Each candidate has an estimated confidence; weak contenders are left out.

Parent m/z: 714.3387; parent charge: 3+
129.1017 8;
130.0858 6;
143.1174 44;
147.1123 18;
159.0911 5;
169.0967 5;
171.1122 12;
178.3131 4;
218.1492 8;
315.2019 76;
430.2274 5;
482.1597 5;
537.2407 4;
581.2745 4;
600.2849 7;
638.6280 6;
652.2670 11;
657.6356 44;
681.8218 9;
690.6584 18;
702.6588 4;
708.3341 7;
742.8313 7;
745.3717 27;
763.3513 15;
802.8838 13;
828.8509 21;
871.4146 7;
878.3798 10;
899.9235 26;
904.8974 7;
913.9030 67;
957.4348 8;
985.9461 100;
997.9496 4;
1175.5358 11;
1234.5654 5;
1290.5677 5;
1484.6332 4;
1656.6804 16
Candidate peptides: {"AVGDGHDVRPAASEYWDPAK": "99%"}
Molecular formula: C94H137N27O31
Mass error: -1.5 ppm
Bond coverage: 14 of 19
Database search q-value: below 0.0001
Observed mass: 2139.994 Da
Peptide ends: one end was not made by the enzyme
Order not fixed by the main ion series: V8-R9, P10-E14
Fragment ions: y1-H2O = 129.1017; y1-NH3 = 130.0858; a2 = 143.1174; y1 = 147.1123; Imm-W = 159.0911; int. PA = 169.0967; b2 = 171.1122; y2 = 218.1492; y3 = 315.2019; y4 = 430.2274; b6 = 537.2407; y17^3 = 638.6280; b7 = 652.2670; y18^3 = 657.6356; b14^2 = 681.8218; y19^3 = 690.6584; parent-H2O^3 = 708.3341; y13^2 = 745.3717; b15^2 = 763.3513; y14^2 = 802.8838; y15^2 = 871.4146; y16^2 = 899.9235; b17-H2O^2 = 904.8974; b17^2 = 913.9030; y17^2 = 957.4348; y18^2 = 985.9461; b19^2 = 997.9496; y11 = 1234.5654

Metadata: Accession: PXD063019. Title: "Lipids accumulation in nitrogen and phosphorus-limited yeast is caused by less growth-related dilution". The study covers Yarrowia lipolytica and Rhodotorula toruloides. Experimental condition: strain: IFO0880; material: cells; method: label-free data-dependent acquisition, Orbitrap Fusion Lumos. Enzyme used for proteolysis: trypsin. Fragmentation used: HCD.